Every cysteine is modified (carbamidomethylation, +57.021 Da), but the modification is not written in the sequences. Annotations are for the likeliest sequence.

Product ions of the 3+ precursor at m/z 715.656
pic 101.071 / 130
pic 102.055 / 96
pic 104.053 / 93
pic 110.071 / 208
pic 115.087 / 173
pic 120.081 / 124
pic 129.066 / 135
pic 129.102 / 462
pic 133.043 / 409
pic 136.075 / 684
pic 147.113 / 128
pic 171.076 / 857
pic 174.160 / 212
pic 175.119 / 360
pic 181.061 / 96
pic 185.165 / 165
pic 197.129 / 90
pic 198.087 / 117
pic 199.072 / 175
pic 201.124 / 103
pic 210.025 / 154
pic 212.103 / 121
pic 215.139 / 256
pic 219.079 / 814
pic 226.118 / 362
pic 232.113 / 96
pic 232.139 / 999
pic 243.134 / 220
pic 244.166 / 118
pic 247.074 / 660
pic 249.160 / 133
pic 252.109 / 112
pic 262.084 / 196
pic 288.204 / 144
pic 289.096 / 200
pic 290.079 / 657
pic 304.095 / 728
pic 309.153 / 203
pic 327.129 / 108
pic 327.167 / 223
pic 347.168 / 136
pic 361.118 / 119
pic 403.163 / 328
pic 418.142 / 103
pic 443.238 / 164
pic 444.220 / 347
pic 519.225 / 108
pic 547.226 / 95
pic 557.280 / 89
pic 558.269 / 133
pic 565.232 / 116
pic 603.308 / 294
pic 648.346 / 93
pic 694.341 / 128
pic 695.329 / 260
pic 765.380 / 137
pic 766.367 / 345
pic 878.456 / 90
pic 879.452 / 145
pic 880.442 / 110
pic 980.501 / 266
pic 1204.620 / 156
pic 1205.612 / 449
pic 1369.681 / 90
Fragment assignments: [(101.071, "immonium Q"), (102.055, "immonium E"), (104.053, "immonium M"), (110.071, "immonium H"), (129.066, "internal-GA"), (133.043, "immonium C(cam)"), (136.075, "immonium Y"), (175.119, "y_1"), (197.129, "internal-TI-18"), (212.103, "internal-NP"), (215.139, "internal-TI"), (219.079, "a_2"), (226.118, "internal-PQ"), (232.139, "y_2"), (243.134, "internal-EI"), (247.074, "b_2"), (252.109, "internal-HN"), (289.096, "internal-GAC"), (304.095, "b_3"), (327.129, "internal-NPN[Deamidated]"), (327.167, "internal-PQT"), (347.168, "y_3"), (361.118, "internal-ACE"), (403.163, "internal-CEI"), (418.142, "internal-GACE"), (444.220, "y_4"), (558.269, "y_5"), (603.308, "y_11^2+"), (648.346, "internal-PQTIAH"), (695.329, "y_6"), (766.367, "y_7"), (879.452, "y_8"), (980.501, "y_9"), (1205.612, "y_11")]
Best candidate: DMGACEIYPQTIAHNPN[Deamidated]GR - fairly high, 95%
Elemental formula: C89H137N27O31S2 | Intensity explained: 64% | Bonds covered: 12 of 18 | Taxon: Drosophila melanogaster | Measured neutral mass: 2143.946 Da | Stretches of unproven order: D1-M2, A4-Y8, P9-Q10

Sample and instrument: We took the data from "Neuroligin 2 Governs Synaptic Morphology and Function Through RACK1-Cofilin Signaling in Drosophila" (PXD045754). The origin of the sample is Drosophila melanogaster. Sample conditions: extract: affinity pull-down. The proteins underwent trypsin digestion. Instrument and fragmentation method: Q Exactive, HCD.